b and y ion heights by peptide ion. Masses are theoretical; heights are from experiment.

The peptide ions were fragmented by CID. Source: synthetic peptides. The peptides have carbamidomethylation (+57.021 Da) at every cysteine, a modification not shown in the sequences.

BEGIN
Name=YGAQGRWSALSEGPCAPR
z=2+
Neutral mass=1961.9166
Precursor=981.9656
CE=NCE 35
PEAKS
{292.129, 7} <b3>
{343.209, 28} <y3>
{420.188, 26} <b4>
{477.209, 20} <b5>
{489.233, 5} <b9²⁺>
{503.239, 21} <y4>
{529.258, 7} <y10²⁺>
{589.291, 11} <b11²⁺>
{600.292, 93} <y5>
{633.310, 136} <b6>
{653.812, 23} <b12²⁺>
{657.314, 1000} <y6>
{682.323, 39} <b13²⁺>
{730.849, 20} <b14²⁺>
{772.375, 118} <y14²⁺>
{786.356, 103} <y7>
{810.865, 171} <b15²⁺>
{819.390, 36} <b7>
{846.383, 23} <b16²⁺>
{871.923, 72} <y16²⁺>
{873.388, 300} <y8>
{894.910, 25} <b17²⁺>
{906.422, 94} <b8>
{986.472, 39} <y9>
{1057.510, 164} <y10>
{1090.543, 131} <b10>
{1144.542, 268} <y11>
{1177.575, 95} <b11>
{1306.617, 758} <b12>
{1330.621, 281} <y12>
{1363.639, 143} <b13>
{1460.692, 15} <b14>
{1486.722, 5} <y13>
{1543.743, 3} <y14>
{1620.722, 24} <b15>
{1691.760, 107} <b16>
{1788.812, 30} <b17>
END

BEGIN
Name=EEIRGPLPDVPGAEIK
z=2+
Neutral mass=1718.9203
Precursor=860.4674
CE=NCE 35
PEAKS
{259.092, 3} <b2>
{260.197, 40} <y2>
{372.177, 11} <b3>
{389.239, 20} <y3>
{460.277, 14} <y4>
{463.253, 2} <y9²⁺>
{517.298, 35} <y5>
{528.278, 61} <b4>
{553.796, 8} <b10²⁺>
{568.322, 18} <y11²⁺>
{585.299, 33} <b5>
{602.322, 27} <b11²⁺>
{614.351, 487} <y6>
{630.833, 7} <b12²⁺>
{666.351, 71} <b13²⁺>
{674.883, 44} <y13²⁺>
{682.352, 25} <b6>
{713.419, 674} <y7>
{730.873, 71} <b14²⁺>
{731.425, 711} <y14²⁺>
{787.415, 66} <b15²⁺>
{795.436, 409} <b7>
{795.946, 409} <y15²⁺>
{828.446, 261} <y8>
{892.489, 17} <b8>
{925.499, 250} <y9>
{1007.516, 1000} <b9>
{1038.583, 19} <y10>
{1106.584, 740} <b10>
{1135.636, 34} <y11>
{1192.657, 124} <y12>
{1203.637, 26} <b11>
{1260.658, 20} <b12>
{1331.695, 66} <b13>
{1348.758, 9} <y13>
{1460.738, 261} <b14>
{1461.842, 103} <y14>
{1573.822, 119} <b15>
{1590.885, 5} <y15>
END

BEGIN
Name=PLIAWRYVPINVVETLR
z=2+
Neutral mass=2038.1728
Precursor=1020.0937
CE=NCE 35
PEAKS
{288.203, 15} <y2>
{324.228, 42} <b3>
{389.251, 137} <y3>
{395.265, 73} <b4>
{472.282, 22} <y8²⁺>
{500.292, 40} <b8²⁺>
{518.293, 56} <y4>
{520.809, 56} <y9²⁺>
{548.819, 33} <b9²⁺>
{570.343, 19} <y10²⁺>
{581.345, 76} <b5>
{605.361, 32} <b10²⁺>
{617.362, 78} <y5>
{662.382, 127} <b11²⁺>
{711.916, 83} <b12²⁺>
{716.430, 68} <y6>
{729.925, 42} <y12²⁺>
{737.446, 267} <b6>
{761.451, 45} <b13²⁺>
{822.965, 124} <y13²⁺>
{830.473, 114} <y7>
{858.483, 122} <y14²⁺>
{876.496, 72} <b15²⁺>
{900.509, 154} <b7>
{915.025, 145} <y15²⁺>
{943.557, 85} <y8>
{971.567, 380} <y16²⁺>
{999.577, 1000} <b8>
{1040.610, 946} <y9>
{1096.630, 25} <b9>
{1139.678, 356} <y10>
{1209.714, 185} <b10>
{1302.742, 830} <y11>
{1323.757, 143} <b11>
{1422.826, 141} <b12>
{1458.843, 26} <y12>
{1521.894, 165} <b13>
{1644.922, 8} <y13>
{1650.937, 394} <b14>
{1715.959, 6} <y14>
{1751.984, 42} <b15>
{1829.043, 7} <y15>
{1865.068, 261} <b16>
{1942.127, 2} <y16>
END

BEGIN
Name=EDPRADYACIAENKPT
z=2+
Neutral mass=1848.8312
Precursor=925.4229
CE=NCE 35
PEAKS
{342.130, 1} <b3>
{345.213, 3} <y3>
{459.256, 10} <y4>
{498.231, 1} <b4>
{502.247, 1} <y9²⁺>
{569.268, 1} <b5>
{588.299, 4} <y5>
{596.259, 2} <b10²⁺>
{631.777, 5} <b11²⁺>
{641.293, 1} <y11²⁺>
{659.336, 7} <y6>
{684.295, 7} <b6>
{753.320, 5} <b13²⁺>
{754.862, 1} <y13²⁺>
{772.420, 9} <y7>
{803.388, 1000} <y14²⁺>
{817.367, 17} <b14²⁺>
{847.358, 3} <b7>
{860.902, 7} <y15²⁺>
{865.894, 3} <b15²⁺>
{918.395, 1} <b8>
{932.451, 1} <y8>
{1003.488, 3} <y9>
{1078.426, 5} <b9>
{1166.551, 23} <y10>
{1191.510, 15} <b10>
{1262.547, 15} <b11>
{1281.578, 2} <y11>
{1352.615, 2} <y12>
{1391.590, 17} <b12>
{1505.633, 9} <b13>
{1633.728, 5} <b14>
END

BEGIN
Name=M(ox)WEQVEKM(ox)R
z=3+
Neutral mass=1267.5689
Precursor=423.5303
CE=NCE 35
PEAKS
{161.581, 1} <y2²⁺>
{175.119, 16} <y1>
{290.150, 15} <y4²⁺>
{322.154, 10} <y2>
{334.122, 55} <b2>
{339.684, 19} <y5²⁺>
{403.713, 193} <y6²⁺>
{450.249, 30} <y3>
{463.165, 3} <b3>
{468.234, 1000} <y7²⁺>
{474.218, 1} <b7²⁺>
{561.274, 323} <y8²⁺>
{579.292, 15} <y4>
{591.223, 18} <b4>
{678.360, 7} <y5>
{690.292, 6} <b5>
{806.419, 2} <y6>
{819.334, 2} <b6>
{947.429, 2} <b7>
END

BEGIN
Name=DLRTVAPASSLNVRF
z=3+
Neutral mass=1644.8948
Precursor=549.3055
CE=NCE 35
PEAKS
{166.086, 53} <y1>
{193.113, 1} <b3²⁺>
{211.132, 3} <y3²⁺>
{229.118, 6} <b2>
{268.153, 1} <y4²⁺>
{293.171, 5} <b5²⁺>
{322.187, 132} <y2>
{324.695, 41} <y5²⁺>
{328.690, 64} <b6²⁺>
{368.211, 58} <y6²⁺>
{377.216, 172} <b7²⁺>
{385.219, 14} <b3>
{411.727, 169} <y7²⁺>
{412.735, 361} <b8²⁺>
{421.256, 171} <y3>
{447.246, 75} <y8²⁺>
{456.251, 238} <b9²⁺>
{495.772, 417} <y9²⁺>
{499.767, 157} <b10²⁺>
{531.291, 222} <y10²⁺>
{535.299, 700} <y4>
{556.309, 48} <b11²⁺>
{580.825, 2} <y11²⁺>
{585.336, 73} <b5>
{613.330, 161} <b12²⁺>
{631.349, 16} <y12²⁺>
{648.383, 264} <y5>
{656.373, 560} <b6>
{662.865, 150} <b13²⁺>
{709.399, 29} <y13²⁺>
{735.415, 144} <y6>
{740.915, 1000} <b14²⁺>
{753.425, 3} <b7>
{765.941, 1} <y14²⁺>
{822.447, 145} <y7>
{824.462, 147} <b8>
{893.484, 38} <y8>
{911.495, 50} <b9>
{990.537, 19} <y9>
{998.527, 45} <b10>
{1061.574, 1} <y10>
{1111.611, 2} <b11>
END

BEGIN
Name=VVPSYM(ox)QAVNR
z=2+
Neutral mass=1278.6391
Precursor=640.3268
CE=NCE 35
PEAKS
{199.144, 23} <b2>
{383.229, 2} <b4>
{388.230, 19} <y3>
{541.258, 1000} <y9²⁺>
{546.292, 12} <b5>
{587.326, 30} <y5>
{590.793, 21} <y10²⁺>
{693.328, 13} <b6>
{734.361, 36} <y6>
{821.386, 9} <b7>
{892.423, 18} <b8>
{897.425, 25} <y7>
{984.457, 20} <y8>
{991.492, 32} <b9>
{1081.510, 248} <y9>
{1105.535, 10} <b10>
{1180.578, 1} <y10>
END

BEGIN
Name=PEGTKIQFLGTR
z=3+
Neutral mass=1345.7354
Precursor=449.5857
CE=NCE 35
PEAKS
{175.119, 34} <y1>
{223.640, 3} <y4²⁺>
{227.103, 189} <b2>
{257.137, 2} <b5²⁺>
{276.167, 18} <y2>
{284.124, 25} <b3>
{297.174, 9} <y5²⁺>
{313.679, 31} <b6²⁺>
{333.188, 271} <y3>
{361.203, 5} <y6²⁺>
{377.708, 38} <b7²⁺>
{385.172, 24} <b4>
{417.745, 36} <y7²⁺>
{446.272, 45} <y4>
{481.793, 63} <y8²⁺>
{507.785, 49} <b9²⁺>
{513.267, 46} <b5>
{532.317, 25} <y9²⁺>
{536.295, 2} <b10²⁺>
{560.827, 1000} <y10²⁺>
{586.819, 14} <b11²⁺>
{593.341, 230} <y5>
{625.349, 472} <y11²⁺>
{721.399, 127} <y6>
{754.409, 13} <b7>
{834.483, 71} <y7>
{901.478, 9} <b8>
{962.578, 1} <y8>
END

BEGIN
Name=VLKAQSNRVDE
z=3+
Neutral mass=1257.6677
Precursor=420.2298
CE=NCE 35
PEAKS
{148.060, 18} <y1>
{171.131, 1} <b3²⁺>
{206.650, 1} <b4²⁺>
{213.160, 63} <b2>
{259.632, 1} <y4²⁺>
{263.087, 30} <y2>
{270.679, 4} <b5²⁺>
{314.195, 5} <b6²⁺>
{316.654, 1} <y5²⁺>
{341.255, 2} <b3>
{360.170, 5} <y6²⁺>
{362.156, 9} <y3>
{371.216, 54} <b7²⁺>
{412.292, 1} <b4>
{424.199, 1} <y7²⁺>
{449.267, 25} <b8²⁺>
{459.717, 7} <y8²⁺>
{498.801, 43} <b9²⁺>
{518.257, 11} <y4>
{523.765, 1000} <y9²⁺>
{540.350, 6} <b5>
{556.315, 151} <b10²⁺>
{580.307, 978} <y10²⁺>
{627.382, 2} <b6>
{632.300, 13} <y5>
{719.332, 21} <y6>
{741.425, 1} <b7>
{847.390, 1} <y7>
{897.526, 1} <b8>
{918.428, 10} <y8>
END

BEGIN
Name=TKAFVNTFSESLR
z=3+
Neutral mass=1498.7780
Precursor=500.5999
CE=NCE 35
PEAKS
{151.097, 1} <b3²⁺>
{175.119, 39} <y1>
{188.121, 5} <y3²⁺>
{230.150, 62} <b2>
{252.642, 11} <y4²⁺>
{274.166, 42} <b5²⁺>
{288.203, 60} <y2>
{296.158, 107} <y5²⁺>
{301.187, 7} <b3>
{331.187, 42} <b6²⁺>
{369.693, 114} <y6²⁺>
{375.235, 176} <y3>
{381.711, 123} <b7²⁺>
{420.217, 69} <y7²⁺>
{448.255, 61} <b4>
{455.245, 427} <b8²⁺>
{477.238, 90} <y8²⁺>
{498.761, 1} <b9²⁺>
{504.278, 62} <y4>
{526.772, 57} <y9²⁺>
{547.324, 125} <b5>
{563.282, 81} <b10²⁺>
{591.310, 1000} <y5>
{600.306, 25} <y10²⁺>
{606.798, 21} <b11²⁺>
{635.825, 44} <y11²⁺>
{661.367, 79} <b6>
{663.340, 48} <b12²⁺>
{738.378, 148} <y6>
{762.414, 101} <b7>
{839.426, 30} <y7>
{909.483, 42} <b8>
{953.469, 3} <y8>
{996.515, 4} <b9>
{1052.537, 1} <y9>
END

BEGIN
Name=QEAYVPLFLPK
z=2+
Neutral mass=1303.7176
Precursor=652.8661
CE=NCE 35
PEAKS
{244.166, 64} <y2>
{258.108, 42} <b2>
{329.146, 46} <b3>
{357.250, 49} <y3>
{407.265, 6} <y7²⁺>
{488.797, 30} <y8²⁺>
{492.209, 28} <b4>
{504.318, 10} <y4>
{524.315, 8} <y9²⁺>
{588.837, 7} <y10²⁺>
{591.277, 58} <b5>
{617.402, 11} <y5>
{688.330, 1} <b6>
{714.455, 1000} <y6>
{801.414, 1} <b7>
{813.523, 272} <y7>
{948.483, 10} <b8>
{976.587, 70} <y8>
{1047.624, 100} <y9>
{1061.567, 121} <b9>
{1158.619, 8} <b10>
{1176.666, 4} <y10>
END

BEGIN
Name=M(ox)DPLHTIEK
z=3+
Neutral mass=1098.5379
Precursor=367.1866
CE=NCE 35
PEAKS
{147.113, 123} <y1>
{195.123, 16} <y3²⁺>
{245.647, 87} <y4²⁺>
{263.070, 178} <b2>
{276.155, 48} <y2>
{305.636, 132} <b5²⁺>
{314.177, 88} <y5²⁺>
{360.122, 159} <b3>
{370.719, 48} <y6²⁺>
{389.239, 37} <y3>
{419.245, 1000} <y7²⁺>
{473.206, 70} <b4>
{476.759, 190} <y8²⁺>
{477.223, 231} <b8²⁺>
{490.287, 140} <y4>
{610.265, 11} <b5>
{627.346, 29} <y5>
{711.313, 6} <b6>
{740.430, 2} <y6>
{824.397, 4} <b7>
{837.483, 1} <y7>
END